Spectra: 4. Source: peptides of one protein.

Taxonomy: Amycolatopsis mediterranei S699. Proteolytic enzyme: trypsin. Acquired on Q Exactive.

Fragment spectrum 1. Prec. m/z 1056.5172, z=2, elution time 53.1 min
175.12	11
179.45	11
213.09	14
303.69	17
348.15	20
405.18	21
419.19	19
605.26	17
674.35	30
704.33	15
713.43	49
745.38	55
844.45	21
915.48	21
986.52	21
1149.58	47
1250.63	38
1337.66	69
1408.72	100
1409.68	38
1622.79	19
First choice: AEFAADVASTYAAVAGEEALR (prob. 0.99)
Assigned peaks: 1408.72 y14; 1337.66 y13; 745.38 y7; 1149.58 y11; 1250.63 y12; 674.35 y6; 405.18 internal-FAAD; 915.48 y9; 844.45 y8; 986.52 y10; 348.15 b3; 1622.79 y16; 419.19 b4; 605.26 b6; 704.33 b7; 175.12 y1

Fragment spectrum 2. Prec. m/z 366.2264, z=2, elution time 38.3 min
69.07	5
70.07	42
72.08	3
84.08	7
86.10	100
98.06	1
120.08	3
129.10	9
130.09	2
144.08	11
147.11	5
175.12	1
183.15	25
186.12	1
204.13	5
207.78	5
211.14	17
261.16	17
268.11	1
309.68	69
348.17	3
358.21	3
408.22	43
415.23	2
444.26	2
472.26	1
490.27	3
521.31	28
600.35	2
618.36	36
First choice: IPLFGGK (prob. 0.99)
Assigned peaks: 86.10 imm(L/I); 309.68 y6(2+); 408.22 y4; 70.07 imm(P); 618.36 y6; 521.31 y5; 183.15 a2; 211.14 b2; 261.16 y3; 129.10 y1-H2O; 84.08 imm(K-NH3); 147.11 y1; 204.13 y2; 358.21 internal-PLF; 120.08 imm(F); 130.09 y1-NH3; 415.23 internal-PLFG; 472.26 internal-PLFGG; 186.12 y2-H2O

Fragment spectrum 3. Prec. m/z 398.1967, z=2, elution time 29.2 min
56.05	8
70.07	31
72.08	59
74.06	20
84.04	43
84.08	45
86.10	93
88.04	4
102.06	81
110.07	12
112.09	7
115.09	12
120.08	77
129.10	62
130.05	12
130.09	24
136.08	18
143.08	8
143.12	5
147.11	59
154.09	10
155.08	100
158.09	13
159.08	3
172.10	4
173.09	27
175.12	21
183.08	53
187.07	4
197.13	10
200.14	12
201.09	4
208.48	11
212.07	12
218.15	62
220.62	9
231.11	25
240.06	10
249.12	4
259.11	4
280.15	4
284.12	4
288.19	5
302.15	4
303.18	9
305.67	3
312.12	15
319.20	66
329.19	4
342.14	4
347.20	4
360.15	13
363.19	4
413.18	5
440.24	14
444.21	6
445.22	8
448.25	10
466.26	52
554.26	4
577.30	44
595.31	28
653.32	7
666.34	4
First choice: EAEFTAK (prob. 0.99)
Assigned peaks: 102.06 a1; 120.08 imm(F); 319.20 y3; 129.10 y1-H2O; 218.15 y2; 147.11 y1; 183.08 b2-H2O; 466.26 y4; 84.08 imm(K-NH3); 577.30 y5-H2O; 84.04 imm(E-H2O); 595.31 y5; 173.09 a2; 231.11 internal-FT-H2O; 130.09 y1-NH3; 74.06 imm(T); 312.12 b3-H2O; 200.14 y2-H2O; 448.25 y4-H2O; 201.09 b2; 666.34 y6; 249.12 internal-FT

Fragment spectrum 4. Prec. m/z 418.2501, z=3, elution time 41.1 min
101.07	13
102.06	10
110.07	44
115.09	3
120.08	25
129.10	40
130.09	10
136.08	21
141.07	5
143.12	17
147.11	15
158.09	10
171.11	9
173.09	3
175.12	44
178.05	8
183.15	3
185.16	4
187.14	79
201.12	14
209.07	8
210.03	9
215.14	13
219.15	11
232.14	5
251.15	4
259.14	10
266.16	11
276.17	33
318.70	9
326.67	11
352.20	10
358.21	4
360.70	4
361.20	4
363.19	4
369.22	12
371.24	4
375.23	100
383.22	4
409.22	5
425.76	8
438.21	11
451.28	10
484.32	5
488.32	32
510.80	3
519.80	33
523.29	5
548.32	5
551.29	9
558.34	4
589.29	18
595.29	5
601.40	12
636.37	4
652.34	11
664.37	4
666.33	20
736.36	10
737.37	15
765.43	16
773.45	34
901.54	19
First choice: TLHKGDLLVTR (prob. 0.99)
Assigned peaks: 375.23 y3; 187.14 a2; 110.07 imm(H); 175.12 y1; 773.45 y7; 519.80 y9(2+); 276.17 y2; 488.32 y4; 901.54 y8; 765.43 b7; 201.12 internal-VT; 215.14 b2; 601.40 y5; 266.16 internal-HK; 652.34 b6; 438.21 internal-HKGD; 326.67 b6(2+); 259.14 y2-NH3; 451.28 y8(2+); 158.09 y1-NH3; 352.20 b3; 383.22 b7(2+); 251.15 internal-LH; 510.80 y9-H2O(2+)

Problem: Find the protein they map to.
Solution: DUF2505 domain-containing protein (RAM_02310, A0A9R0U5W6).

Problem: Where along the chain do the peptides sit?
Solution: AEFAADVASTYAAVAGEEALR (9-29), TLHKGDLLVTR (71-81), IPLFGGK (134-140), EAEFTAK (156-162).

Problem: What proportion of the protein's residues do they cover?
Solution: 46/168 residues (27%).